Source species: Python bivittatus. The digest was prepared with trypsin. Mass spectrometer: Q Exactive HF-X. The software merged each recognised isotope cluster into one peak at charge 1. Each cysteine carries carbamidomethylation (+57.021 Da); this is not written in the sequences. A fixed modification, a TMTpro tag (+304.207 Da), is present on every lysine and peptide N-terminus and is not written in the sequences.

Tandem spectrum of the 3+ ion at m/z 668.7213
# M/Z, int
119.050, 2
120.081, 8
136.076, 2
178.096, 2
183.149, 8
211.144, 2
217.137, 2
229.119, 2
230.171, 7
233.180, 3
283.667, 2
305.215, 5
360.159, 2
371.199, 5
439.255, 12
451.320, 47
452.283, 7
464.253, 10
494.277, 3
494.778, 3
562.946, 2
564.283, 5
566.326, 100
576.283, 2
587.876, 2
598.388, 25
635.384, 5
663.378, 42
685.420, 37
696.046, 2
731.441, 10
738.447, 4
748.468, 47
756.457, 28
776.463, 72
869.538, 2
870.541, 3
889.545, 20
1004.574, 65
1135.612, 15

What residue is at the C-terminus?
K = lysine.

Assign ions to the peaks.
451.320,y1
598.388,y2
685.420,y3
756.457,y4
869.538,y5
452.283,b1
566.326,b2
663.378,b3
776.463,b4
889.545,b5
1004.574,b6
1135.612,b7
738.447,y4-H2O
635.384,a3
748.468,a4
183.149,int(PI-CO)
211.144,int(PI)
229.119,int(LD)
360.159,int(LDM)
439.255,int(PILD)
120.081,imm F
305.215,cleaved tag

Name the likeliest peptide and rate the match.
{"FNPILDMLASFK": 0.99}

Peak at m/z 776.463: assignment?
mz=776.463; ion=b4; description=the first 4 residues (FNPI), charge 1+

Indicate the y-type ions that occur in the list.
y1, y2, y3, y4 and y5.

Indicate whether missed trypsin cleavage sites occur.
No, none.

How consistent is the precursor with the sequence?
With a calculated m/z of 668.7210, the error comes to +0.5 ppm.